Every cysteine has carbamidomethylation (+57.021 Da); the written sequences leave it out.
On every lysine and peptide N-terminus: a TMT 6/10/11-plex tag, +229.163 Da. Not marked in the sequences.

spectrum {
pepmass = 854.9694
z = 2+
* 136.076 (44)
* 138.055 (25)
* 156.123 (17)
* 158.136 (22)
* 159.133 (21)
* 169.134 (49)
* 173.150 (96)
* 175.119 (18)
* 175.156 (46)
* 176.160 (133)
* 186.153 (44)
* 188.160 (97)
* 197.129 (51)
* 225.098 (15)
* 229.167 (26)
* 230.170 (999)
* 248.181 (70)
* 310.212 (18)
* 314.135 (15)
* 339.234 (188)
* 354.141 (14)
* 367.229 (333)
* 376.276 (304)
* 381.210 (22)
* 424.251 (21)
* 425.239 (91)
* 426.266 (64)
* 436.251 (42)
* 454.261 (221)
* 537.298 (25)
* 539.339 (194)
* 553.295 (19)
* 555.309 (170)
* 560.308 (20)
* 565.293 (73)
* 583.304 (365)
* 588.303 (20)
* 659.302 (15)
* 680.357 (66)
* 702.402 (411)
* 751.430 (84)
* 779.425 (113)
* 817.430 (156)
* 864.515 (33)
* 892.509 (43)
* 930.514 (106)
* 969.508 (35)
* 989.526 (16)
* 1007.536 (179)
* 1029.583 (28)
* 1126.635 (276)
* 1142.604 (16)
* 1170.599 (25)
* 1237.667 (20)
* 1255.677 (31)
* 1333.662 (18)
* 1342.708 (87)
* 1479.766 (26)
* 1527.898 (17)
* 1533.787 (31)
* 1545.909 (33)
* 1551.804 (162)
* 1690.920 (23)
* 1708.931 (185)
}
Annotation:
136.08 immonium Y
169.13 int(PV-CO)
197.13 int(PV)
230.17 cleaved tag
310.21 int(PVI)
314.14 int(SEP)
339.23 a1
367.23 b1
376.28 y1
381.21 b5-H2O++
425.24 int(PVID)
426.27 a2
436.25 b2-H2O
454.26 b2
539.34 y2
555.31 a3
565.29 b3-H2O
583.30 b3
588.30 int(PVIDY)
680.36 b4
702.40 y3
751.43 a5
779.43 b5
817.43 y4
864.52 a6
892.51 b6
930.51 y5
989.53 b7-H2O
1007.54 b7
1029.58 y6
1126.64 y7
1142.60 a8
1170.60 b8
1237.67 y8-H2O
1255.68 y8
1333.66 b9
1342.71 y9
1708.93 parent
Assignment: HSEPVIDYYK - 0.99
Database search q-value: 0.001; Neutral mass: 1707.924 Da; Order not fixed by the main ion series: none

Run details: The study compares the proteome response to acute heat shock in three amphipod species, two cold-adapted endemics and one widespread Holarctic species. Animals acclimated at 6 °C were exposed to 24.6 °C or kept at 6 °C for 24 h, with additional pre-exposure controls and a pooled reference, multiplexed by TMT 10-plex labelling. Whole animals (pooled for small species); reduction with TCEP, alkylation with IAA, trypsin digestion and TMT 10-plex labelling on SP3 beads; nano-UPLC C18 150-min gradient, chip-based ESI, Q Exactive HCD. Sample conditions: organism: Eulimnogammarus verrucosus; material: whole body; mixed conditions: heat shock (24.6 °C, 24 h), control 6 °C before and after exposition, pooled reference. The proteins underwent trypsin digestion. MS used: Q Exactive. Multiply charged fragments may be listed at their singly charged m/z, since the data were charge-deconvoluted.